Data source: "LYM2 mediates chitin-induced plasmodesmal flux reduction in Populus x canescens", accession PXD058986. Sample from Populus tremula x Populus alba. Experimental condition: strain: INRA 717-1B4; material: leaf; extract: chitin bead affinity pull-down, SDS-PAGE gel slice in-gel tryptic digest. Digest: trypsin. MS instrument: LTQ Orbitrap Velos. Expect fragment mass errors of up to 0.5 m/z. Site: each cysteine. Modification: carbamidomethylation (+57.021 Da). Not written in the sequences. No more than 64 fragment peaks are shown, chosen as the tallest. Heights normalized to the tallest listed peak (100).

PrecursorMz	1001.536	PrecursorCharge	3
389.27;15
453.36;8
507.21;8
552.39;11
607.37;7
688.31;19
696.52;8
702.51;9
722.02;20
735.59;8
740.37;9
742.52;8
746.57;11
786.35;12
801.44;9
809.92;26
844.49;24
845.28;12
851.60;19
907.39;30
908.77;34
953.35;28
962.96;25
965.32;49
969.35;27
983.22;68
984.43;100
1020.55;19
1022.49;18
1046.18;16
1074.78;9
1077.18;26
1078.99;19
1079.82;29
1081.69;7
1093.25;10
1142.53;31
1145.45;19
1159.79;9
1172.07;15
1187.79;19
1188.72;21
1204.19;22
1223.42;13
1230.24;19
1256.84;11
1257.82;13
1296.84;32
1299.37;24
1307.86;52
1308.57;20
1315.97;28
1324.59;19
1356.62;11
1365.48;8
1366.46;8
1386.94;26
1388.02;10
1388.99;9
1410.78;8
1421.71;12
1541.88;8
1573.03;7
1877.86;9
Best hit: LLEPVYMVEIQAPEQALGGIYSVLNQK
Probability correct: 90%
Modified residues: none | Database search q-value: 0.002 | Precursor neutral mass: 3001.586 Da | Stretches of unproven order: L1-E3, Y6-E9, E14-L17, G18-I20, S22-L24, N25-K27
Labelled peaks:
ion	m/z
b24^2	1307.86
y18^2	965.32
y17^2	908.77
b12	1386.94
b17^2	962.96
y16^2	844.49
y24^2	1324.59
b10	1187.79
y7	851.60
y6	688.31
y20^2 or y10	1078.99
y3	389.27
b5	552.39
b12 iso1	1388.02
b9	1074.78
a10	1159.79
b4	453.36
b13^2	742.52